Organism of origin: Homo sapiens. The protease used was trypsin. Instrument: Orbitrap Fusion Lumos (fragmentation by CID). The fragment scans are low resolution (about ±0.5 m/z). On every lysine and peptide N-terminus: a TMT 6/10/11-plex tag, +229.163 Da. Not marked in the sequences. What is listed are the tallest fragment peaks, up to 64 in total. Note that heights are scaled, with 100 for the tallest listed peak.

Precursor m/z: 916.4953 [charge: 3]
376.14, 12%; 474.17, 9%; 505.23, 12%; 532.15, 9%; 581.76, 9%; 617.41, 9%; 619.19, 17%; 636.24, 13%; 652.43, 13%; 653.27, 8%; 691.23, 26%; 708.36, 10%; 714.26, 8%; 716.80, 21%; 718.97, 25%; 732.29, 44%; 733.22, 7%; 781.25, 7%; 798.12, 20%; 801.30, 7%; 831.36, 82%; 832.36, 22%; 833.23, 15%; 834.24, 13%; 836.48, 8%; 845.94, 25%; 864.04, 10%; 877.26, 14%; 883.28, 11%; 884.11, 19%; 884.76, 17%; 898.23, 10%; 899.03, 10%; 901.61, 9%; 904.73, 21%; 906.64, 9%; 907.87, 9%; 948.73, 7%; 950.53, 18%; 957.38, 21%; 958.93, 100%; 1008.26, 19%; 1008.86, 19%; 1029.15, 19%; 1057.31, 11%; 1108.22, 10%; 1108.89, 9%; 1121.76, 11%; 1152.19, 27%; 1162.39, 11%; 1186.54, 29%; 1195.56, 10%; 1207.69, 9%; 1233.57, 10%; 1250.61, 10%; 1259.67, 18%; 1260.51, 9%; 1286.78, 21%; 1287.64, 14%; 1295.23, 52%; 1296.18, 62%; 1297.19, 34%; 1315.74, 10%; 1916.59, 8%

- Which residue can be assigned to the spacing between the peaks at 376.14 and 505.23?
  Between the peaks lies a gap of 129.09, matching glutamate (E), for which the residue mass is 129.04.

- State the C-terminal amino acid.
  K (lysine).

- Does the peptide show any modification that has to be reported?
  Negative.

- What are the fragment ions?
  y1: 376.14
y2: 505.23
y4: 691.23
y6++: 581.76
y7: 1233.57
y7++: 617.41
y9++: 716.80
y10++: 781.25
y11++: 845.94
y13++: 958.93
y14++: 1008.26
y16++: 1108.89
y17++: 1152.19
b3: 532.15
b4: 619.19
b5: 732.29
b6: 831.36
b15++: 1029.15
b5-H2O: 714.26
b9 or b18++: 1186.54
b5 isotope: 733.22
b6 isotope: 832.36

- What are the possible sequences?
  SQSSIVPEEEQAANKGEEK - 99%

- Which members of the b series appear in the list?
  b3, b4, b5, b6 and b15.

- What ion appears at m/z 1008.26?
  At m/z 1008.26: y14++, corresponding to the last 14 residues (VPEEEQAANKGEEK), charge 2+.

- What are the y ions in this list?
  y1, y2, y4, y6, y7, y9, y10, y11, y13, y14, y16 and y17.